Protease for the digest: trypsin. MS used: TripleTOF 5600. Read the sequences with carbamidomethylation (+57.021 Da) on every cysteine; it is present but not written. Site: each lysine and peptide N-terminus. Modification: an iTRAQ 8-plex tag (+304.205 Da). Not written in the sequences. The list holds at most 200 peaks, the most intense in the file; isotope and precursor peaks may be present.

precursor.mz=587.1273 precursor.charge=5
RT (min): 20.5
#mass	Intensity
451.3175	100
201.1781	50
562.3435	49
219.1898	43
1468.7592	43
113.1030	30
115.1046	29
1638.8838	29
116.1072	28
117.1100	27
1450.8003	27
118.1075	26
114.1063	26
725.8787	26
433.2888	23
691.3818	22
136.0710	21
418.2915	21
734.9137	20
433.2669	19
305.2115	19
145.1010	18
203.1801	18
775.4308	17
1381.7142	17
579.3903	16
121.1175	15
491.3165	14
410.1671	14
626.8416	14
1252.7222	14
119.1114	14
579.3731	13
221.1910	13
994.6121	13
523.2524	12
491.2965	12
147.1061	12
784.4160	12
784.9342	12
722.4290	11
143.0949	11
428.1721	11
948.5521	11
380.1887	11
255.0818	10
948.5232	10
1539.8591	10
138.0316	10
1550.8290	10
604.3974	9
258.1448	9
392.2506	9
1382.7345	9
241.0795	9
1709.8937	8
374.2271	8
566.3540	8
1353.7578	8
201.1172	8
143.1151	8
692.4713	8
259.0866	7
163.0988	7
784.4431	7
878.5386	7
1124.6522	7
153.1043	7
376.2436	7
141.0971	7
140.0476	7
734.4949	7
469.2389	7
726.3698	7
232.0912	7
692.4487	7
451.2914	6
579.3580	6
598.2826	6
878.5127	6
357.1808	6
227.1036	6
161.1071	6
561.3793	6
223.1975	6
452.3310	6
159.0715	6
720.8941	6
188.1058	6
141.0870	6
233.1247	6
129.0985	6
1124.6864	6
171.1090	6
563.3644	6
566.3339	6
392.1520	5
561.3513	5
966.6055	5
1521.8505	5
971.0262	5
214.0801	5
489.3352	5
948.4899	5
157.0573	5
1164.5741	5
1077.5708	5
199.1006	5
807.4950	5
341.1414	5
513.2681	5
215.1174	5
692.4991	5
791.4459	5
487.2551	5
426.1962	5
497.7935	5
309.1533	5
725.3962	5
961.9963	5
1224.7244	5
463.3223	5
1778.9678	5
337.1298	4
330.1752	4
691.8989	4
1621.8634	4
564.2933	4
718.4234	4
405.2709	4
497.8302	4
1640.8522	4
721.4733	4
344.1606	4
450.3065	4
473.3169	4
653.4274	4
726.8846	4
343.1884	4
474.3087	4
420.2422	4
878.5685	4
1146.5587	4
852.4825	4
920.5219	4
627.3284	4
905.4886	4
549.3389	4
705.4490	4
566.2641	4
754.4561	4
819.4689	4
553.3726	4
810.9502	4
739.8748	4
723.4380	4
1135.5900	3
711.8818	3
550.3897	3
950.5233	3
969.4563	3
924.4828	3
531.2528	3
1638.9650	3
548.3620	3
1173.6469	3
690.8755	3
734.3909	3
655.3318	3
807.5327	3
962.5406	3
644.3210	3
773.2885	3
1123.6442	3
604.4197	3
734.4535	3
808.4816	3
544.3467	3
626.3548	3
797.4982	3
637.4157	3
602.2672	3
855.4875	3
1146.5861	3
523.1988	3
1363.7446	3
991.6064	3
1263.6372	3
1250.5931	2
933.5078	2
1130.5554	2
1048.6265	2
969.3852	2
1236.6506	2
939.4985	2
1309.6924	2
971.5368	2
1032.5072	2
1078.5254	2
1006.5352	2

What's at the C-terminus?
Lysine, K.

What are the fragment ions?
- 451.3175: y_1
- 579.3731: y_2
- 692.4713: y_3
- 807.4950: y_4
- 878.5127: y_5
- 991.6064: y_6
- 1048.6265: y_7
- 433.2669: b_1
- 433.2888: b_2^2+
- 994.6121: b_3
- 1123.6442: b_4
- 1252.7222: b_5
- 626.8416: b_5^2+
- 1381.7142: b_6
- 691.3818: b_6^2+
- 1468.7592: b_7
- 784.4160: b_8^2+
- 1638.8838: b_9
- 1709.8937: b_10
- 562.3435: y_2-NH3
- 1363.7446: b_6-H2O
- 725.8787: b_7-H2O^2+
- 726.3698: b_7-NH3^2+
- 1550.8290: b_8-NH3
- 775.4308: b_8-H2O^2+
- 1621.8634: b_9-NH3
- 810.9502: b_9-H2O^2+
- 961.9963: b_13-H2O^2+
- 405.2709: a_1
- 966.6055: a_3
- 214.0801: internal SSG-H2O
- 232.0912: internal SSG
- 258.1448: internal SVA
- 305.2115: cleaved tag
- 113.1030: tag reporter
- 114.1063: tag reporter
- 115.1046: tag reporter
- 116.1072: tag reporter
- 117.1100: tag reporter
- 118.1075: tag reporter
- 119.1114: tag reporter
- 121.1175: tag reporter

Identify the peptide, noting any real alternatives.
1. QKEEEESVAASSGLADLQK (0.99)